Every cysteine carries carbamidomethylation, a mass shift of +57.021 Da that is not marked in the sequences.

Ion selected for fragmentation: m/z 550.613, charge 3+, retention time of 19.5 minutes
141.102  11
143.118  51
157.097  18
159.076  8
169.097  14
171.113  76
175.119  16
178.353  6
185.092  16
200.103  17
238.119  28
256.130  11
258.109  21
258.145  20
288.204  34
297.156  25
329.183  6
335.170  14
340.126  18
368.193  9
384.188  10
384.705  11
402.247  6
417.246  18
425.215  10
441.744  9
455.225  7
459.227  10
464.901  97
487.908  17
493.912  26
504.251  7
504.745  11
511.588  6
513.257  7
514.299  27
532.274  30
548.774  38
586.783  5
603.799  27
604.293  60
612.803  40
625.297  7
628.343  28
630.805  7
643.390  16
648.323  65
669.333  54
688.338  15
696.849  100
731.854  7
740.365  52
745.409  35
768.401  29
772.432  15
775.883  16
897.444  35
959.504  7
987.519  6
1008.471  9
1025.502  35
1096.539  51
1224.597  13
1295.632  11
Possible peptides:
1. VASPAQAQEVHDELR | very strong, 99%
Modified residues: none | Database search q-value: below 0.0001 | Measured neutral mass: 1648.817 Da | Order not fixed by the main ion series: none
Labelled peaks: 696.85 -> y12 2+, 464.90 -> y12 3+, 171.11 -> b2, 648.32 -> y11 2+, 604.29 -> y10-NH3 2+, 669.33 -> y5, 740.37 -> y13 2+, 1096.54 -> y9, 143.12 -> a2, 612.80 -> y10 2+, 548.77 -> y9 2+, 897.44 -> y7, 1025.50 -> y8, 288.20 -> y2, 532.27 -> y4, 768.40 -> y6, 238.12 -> internal-ASP-H2O, 603.80 -> y10-H2O 2+, 493.91 -> y13 3+, 297.16 -> internal-PAQ, 258.11 -> internal-QE, 258.15 -> b3, 417.25 -> y3, 157.10 -> internal-SP-CO, 200.10 -> internal-AQ, 175.12 -> y1, 775.88 -> y14 2+, 185.09 -> internal-SP, 688.34 -> y12-NH3 2+, 335.17 -> y5 2+, 169.10 -> internal-PA, 1224.60 -> y10, 256.13 -> internal-ASP, 1295.63 -> y11, 384.71 -> y6 2+, 504.75 -> y8-NH3 2+, 141.10 -> internal-PA-CO, 384.19 -> internal-SPAQ, 368.19 -> internal-PAQA, 1008.47 -> y8-NH3, 159.08 -> internal-AS, 731.85 -> y13-NH3 2+, 504.25 -> y8-H2O 2+, 625.30 -> internal-PAQAQE, 513.26 -> y8 2+
Probably mixed in: LSQEGAIINR, charge 2, m/z 550.81; its peaks: 329.18 -> b3, 402.25 -> y3, 643.39 -> y6, 772.43 -> y7, 987.52 -> y9

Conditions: In terms of species, the sample is from Arabidopsis thaliana. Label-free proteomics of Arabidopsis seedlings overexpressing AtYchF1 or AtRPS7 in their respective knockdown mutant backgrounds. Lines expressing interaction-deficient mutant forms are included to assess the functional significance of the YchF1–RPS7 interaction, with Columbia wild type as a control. Experimental condition: material: whole seedlings; time: 11 days old. The peptides come from proteins digested with trypsin. Fragmentation was carried out by HCD, with Orbitrap Fusion Lumos as the instrument.